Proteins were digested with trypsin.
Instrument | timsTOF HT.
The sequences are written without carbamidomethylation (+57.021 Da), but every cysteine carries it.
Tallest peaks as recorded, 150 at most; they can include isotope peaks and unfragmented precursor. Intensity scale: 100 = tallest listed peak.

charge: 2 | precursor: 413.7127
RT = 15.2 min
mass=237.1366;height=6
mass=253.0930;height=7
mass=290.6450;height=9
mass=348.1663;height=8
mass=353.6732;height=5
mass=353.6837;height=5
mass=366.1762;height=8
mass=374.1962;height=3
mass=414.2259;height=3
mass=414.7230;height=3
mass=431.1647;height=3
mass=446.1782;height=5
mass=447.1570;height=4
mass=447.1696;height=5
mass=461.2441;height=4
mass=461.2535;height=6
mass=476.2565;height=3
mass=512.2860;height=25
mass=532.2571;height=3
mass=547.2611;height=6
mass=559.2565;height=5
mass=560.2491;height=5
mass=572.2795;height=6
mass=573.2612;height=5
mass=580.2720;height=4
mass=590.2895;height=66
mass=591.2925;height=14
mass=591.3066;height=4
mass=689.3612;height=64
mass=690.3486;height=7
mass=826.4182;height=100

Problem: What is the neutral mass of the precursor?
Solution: 825.411 Da. Working: subtract the proton mass 1.00728 from the m/z, then multiply by 2.

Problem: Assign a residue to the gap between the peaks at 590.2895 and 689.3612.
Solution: The separation is 99.0717, consistent with valine (V) at residue mass 99.0684.

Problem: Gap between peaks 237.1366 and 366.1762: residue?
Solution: The spacing of 129.0396 matches glutamate (E), whose residue mass is 129.0426.

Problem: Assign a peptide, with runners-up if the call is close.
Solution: HVEQASR, probability 0.95

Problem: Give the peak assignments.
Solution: y4 (461.2441), y5 (590.2895), y6 (689.3612), b2 (237.1366), b3 (366.1762), y5-18 (572.2795), y5-17 (573.2612), b3-18 (348.1663), b5-18 (547.2611), p (826.4182), y5 13C (591.2925)

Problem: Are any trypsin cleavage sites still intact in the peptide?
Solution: The peptide contains none.

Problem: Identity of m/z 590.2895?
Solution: What appears at m/z 590.2895 is y5, namely the last 5 residues (EQASR), charge 1+.